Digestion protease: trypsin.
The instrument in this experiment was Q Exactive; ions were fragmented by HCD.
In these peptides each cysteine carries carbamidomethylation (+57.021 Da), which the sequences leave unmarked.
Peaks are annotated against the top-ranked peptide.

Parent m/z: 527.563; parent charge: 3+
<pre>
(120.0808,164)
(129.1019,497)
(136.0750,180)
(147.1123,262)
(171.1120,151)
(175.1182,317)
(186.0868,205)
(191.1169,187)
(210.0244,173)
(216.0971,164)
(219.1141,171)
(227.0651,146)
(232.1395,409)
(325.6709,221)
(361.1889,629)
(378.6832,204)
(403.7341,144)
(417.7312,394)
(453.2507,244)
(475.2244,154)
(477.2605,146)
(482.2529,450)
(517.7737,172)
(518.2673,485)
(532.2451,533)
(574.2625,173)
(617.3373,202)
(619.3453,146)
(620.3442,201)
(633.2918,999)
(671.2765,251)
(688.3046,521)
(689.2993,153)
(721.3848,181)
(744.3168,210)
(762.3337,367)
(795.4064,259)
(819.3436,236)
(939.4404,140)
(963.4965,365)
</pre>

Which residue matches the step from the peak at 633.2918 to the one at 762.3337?
With a residue mass of 129.0426, glutamate (E) matches the gap of 129.0419.

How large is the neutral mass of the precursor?
1579.667 Da, found by subtracting 1.00728 from the m/z and multiplying the difference by 3.

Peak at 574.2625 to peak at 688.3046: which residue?
Difference 114.0421, in line with asparagine (N) (residue mass 114.0429).

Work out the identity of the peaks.
y1 175.1182 | y2 232.1395 | y4 475.2244 | y5 532.2451 | y6 633.2918 | y7 762.3337 | b5 574.2625 | b6 688.3046 | b7 819.3436 | y7-H2O 744.3168 | b6-NH3 671.2765

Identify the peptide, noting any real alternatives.
KGEMQNMETGQDGR
ID confidence: almost certain, 99%
Also possible: n/a